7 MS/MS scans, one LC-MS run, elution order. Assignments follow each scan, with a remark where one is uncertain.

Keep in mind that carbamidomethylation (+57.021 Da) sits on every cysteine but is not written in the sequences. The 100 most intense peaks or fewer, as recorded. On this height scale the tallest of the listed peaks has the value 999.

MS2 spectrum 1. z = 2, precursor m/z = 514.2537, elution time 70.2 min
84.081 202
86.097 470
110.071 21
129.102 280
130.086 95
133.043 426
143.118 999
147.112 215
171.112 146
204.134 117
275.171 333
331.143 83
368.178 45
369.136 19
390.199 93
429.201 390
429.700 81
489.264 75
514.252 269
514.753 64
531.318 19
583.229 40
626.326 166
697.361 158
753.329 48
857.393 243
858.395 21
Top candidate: GICAHVDAGK
Confidence: very strong, 99%
What each peak is: 143.118 -> a2, 86.097 -> imm(L/I), 133.043 -> imm(C(cam)), 429.201 -> y8(2+), 275.171 -> y3, 129.102 -> y1-H2O, 514.252 -> precursor(2+), 857.393 -> y8, 147.112 -> y1, 84.081 -> imm(K-NH3), 626.326 -> y6, 697.361 -> y7, 171.112 -> b2, 204.134 -> y2, 130.086 -> y1-NH3, 390.199 -> y4, 331.143 -> b3, 429.700 -> y8(2+) iso1, 489.264 -> y5, 514.753 -> precursor(2+) iso1, 753.329 -> b7, 858.395 -> y8 iso1, 110.071 -> imm(H), 369.136 -> internal-CAH

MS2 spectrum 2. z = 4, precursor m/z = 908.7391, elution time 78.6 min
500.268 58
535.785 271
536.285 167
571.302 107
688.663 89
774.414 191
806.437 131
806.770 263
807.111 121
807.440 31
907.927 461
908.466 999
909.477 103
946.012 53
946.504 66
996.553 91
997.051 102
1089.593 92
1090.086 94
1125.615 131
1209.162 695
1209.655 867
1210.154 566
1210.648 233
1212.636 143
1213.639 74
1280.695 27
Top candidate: IFGKGEAAPQAAAPAASVTPEARPAAKPAAPHANPAPK via the M+3 peak
Confidence: weak, 60%
What each peak is: 1209.655 -> y25(2+) iso1, 1209.162 -> y25(2+), 1210.154 -> y25(2+) iso2, 535.785 -> b11(2+), 806.770 -> y25(3+) iso1, 1210.648 -> y25(2+) iso3, 774.414 -> b8, 536.285 -> internal-PQAAAP, 1212.636 -> b13, 806.437 -> y25(3+), 807.111 -> y25(3+) iso2, 571.302 -> b12(2+), 997.051 -> y20(2+) iso1, 1090.086 -> y22(2+) iso1, 1089.593 -> y22(2+), 996.553 -> y20(2+), 1213.639 -> b13 iso1, 500.268 -> b10(2+), 946.012 -> y19(2+), 807.440 -> y25(3+) iso3

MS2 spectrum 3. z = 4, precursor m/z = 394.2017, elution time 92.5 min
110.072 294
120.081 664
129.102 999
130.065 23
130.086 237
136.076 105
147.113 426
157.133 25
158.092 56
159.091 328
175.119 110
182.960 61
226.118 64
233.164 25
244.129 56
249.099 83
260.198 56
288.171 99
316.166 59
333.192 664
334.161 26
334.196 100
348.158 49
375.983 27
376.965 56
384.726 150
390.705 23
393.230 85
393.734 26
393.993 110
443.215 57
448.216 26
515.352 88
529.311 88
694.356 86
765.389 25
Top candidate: IDKEGQHAFVDWK via the M+1 peak
Confidence: strong, 90%
What each peak is: 129.102 -> y1-H2O, 120.081 -> imm(F), 333.192 -> y2, 147.113 -> y1, 159.091 -> imm(W), 110.072 -> imm(H), 130.086 -> y1-NH3, 334.196 -> y2 iso1, 694.356 -> y5, 316.166 -> y2-NH3, 443.215 -> y7-NH3(2+), 244.129 -> internal-DK, 448.216 -> y3, 765.389 -> y6

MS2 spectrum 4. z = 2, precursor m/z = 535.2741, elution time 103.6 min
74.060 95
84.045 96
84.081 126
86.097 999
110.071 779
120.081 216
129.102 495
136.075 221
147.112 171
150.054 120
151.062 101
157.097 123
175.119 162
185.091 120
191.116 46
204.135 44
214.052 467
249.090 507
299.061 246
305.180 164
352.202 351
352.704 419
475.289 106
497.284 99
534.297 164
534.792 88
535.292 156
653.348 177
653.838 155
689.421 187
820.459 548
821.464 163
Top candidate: TM(+15.99)MTLGLTGK via the M+1 peak
Confidence: very strong, 99%
What each peak is: 86.097 -> imm(L/I), 820.459 -> y8, 249.090 -> b2, 129.102 -> y1-H2O, 689.421 -> y7, 147.112 -> y1, 305.180 -> y3, 821.464 -> y8 iso1, 84.081 -> imm(K-NH3), 185.091 -> b2-CH4SO, 475.289 -> y5, 74.060 -> a1, 204.135 -> y2

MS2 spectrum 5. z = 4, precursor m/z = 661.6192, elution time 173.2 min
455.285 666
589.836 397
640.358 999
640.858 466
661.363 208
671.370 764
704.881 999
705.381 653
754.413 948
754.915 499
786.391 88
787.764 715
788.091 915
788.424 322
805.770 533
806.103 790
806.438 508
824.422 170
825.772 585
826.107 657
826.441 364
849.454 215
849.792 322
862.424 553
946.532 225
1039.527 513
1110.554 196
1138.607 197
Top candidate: VKAALGVDKIDSWDVVFKPENIAK via the M+1 peak
Confidence: weak, 60%
What each peak is: 806.103 -> y22(3+) iso1, 671.370 -> y6, 805.770 -> y22(3+), 806.438 -> y22(3+) iso2, 946.532 -> y8, 824.422 -> y14(2+)

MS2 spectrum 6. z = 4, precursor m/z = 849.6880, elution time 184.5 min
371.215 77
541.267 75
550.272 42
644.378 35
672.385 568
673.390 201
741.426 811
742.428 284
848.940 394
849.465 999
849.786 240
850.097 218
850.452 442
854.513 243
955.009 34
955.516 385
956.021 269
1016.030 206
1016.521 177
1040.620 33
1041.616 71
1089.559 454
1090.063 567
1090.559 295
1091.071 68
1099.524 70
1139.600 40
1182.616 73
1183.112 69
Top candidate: VRVVSMPCTSVFDAQDAAYKQSVLPVEVAAR via the M+2 peak
Confidence: weak, 45%
Competing matches: VRVVSMPCTSVFDAQDAAYKQSVLPLEVGAR via the M+2 peak (weak, 45%)
Another sequence also explains some of the peaks.
What each peak is for the first candidate: 741.426 -> y7, 672.385 -> b6, 1090.063 -> y20(2+) iso1, 1089.559 -> y20(2+), 1090.559 -> y20(2+) iso2, 742.428 -> y7 iso1, 854.513 -> y8, 1016.030 -> y19(2+), 673.390 -> b6 iso1, 371.215 -> y7(2+), 1182.616 -> y22(2+), 1041.616 -> y10 iso1, 1099.524 -> b10-H2O, 1183.112 -> y22(2+) iso1, 1091.071 -> y20(2+) iso3, 550.272 -> b10-H2O(2+), 644.378 -> y6, 1040.620 -> y10

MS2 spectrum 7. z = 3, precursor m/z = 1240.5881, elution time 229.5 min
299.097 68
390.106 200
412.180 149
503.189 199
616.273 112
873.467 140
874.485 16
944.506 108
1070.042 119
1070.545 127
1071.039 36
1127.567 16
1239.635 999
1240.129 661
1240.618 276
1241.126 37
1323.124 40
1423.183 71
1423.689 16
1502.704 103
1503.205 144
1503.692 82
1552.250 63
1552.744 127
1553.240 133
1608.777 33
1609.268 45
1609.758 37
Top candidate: DNCIIVCSIENFDPMGVHTGDSITVAPAQTLTDK via the M+1 peak
Confidence: weak, 60%
What each peak is: 390.106 -> b3, 503.189 -> b4, 1503.205 -> y28(2+) iso1, 873.467 -> y8, 1553.240 -> y29(2+) iso2, 1070.545 -> y21(2+) iso1, 1552.744 -> y29(2+) iso1, 1070.042 -> y21(2+), 616.273 -> b5, 944.506 -> y9, 1502.704 -> y28(2+), 1552.250 -> y29(2+), 1609.268 -> y30(2+) iso1, 1609.758 -> y30(2+) iso2, 1071.039 -> y21(2+) iso2, 1608.777 -> y30(2+), 1127.567 -> y22(2+)

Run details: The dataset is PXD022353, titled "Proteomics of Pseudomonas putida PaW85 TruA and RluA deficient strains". The origin of the sample is Pseudomonas putida KT2440. Sample details: strain: PaW85 (KT2440 isogenic); material: whole cells; genotype: wild type; medium: M9 glucose + casamino acids; time: mid-log phase. For digestion, trypsin was used. The measurements were made on LTQ Orbitrap XL.